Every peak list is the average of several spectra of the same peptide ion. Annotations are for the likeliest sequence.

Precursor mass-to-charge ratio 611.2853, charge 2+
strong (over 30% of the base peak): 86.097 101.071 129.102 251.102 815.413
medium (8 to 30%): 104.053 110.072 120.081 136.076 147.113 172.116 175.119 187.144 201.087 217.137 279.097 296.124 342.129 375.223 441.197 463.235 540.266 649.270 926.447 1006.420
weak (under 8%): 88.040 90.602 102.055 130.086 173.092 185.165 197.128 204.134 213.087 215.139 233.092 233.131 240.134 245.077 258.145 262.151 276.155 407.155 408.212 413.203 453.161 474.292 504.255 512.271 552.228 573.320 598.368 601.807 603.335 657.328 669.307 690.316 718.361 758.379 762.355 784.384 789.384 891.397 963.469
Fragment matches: 88.040 [a1]; 101.071 [imm(Q)]; 102.055 [imm(E)]; 129.102 [y1-H2O]; 130.086 [y1-NH3]; 136.076 [imm(Y)]; 147.113 [y1]; 213.087 [int. PD]; 245.077 [int. DE]; 251.102 [a2]; 258.145 [y2-H2O]; 276.155 [y2]; 279.097 [b2]; 342.129 [int. PDE]; 375.223 [y3]; 407.155 [b3]; 408.212 [y7^2]; 441.197 [int. PDEV]; 463.235 [y8-H2O^2]; 474.292 [y4]; 540.266 [int. PDEVV]; 603.335 [y5]; 669.307 [int. PDEVVE]; 718.361 [y6]; 815.413 [y7]; 926.447 [y8-NH3]
Putative peptide: DYQPDEVVEK
Est. probability: 0.99
Modified residues: none
Formula: C53H80N12O21
Calculated mass: 1220.5561 Da
Species: Escherichia coli

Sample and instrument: The sample was obtained from Escherichia coli. The peptide ions were fragmented by HCD.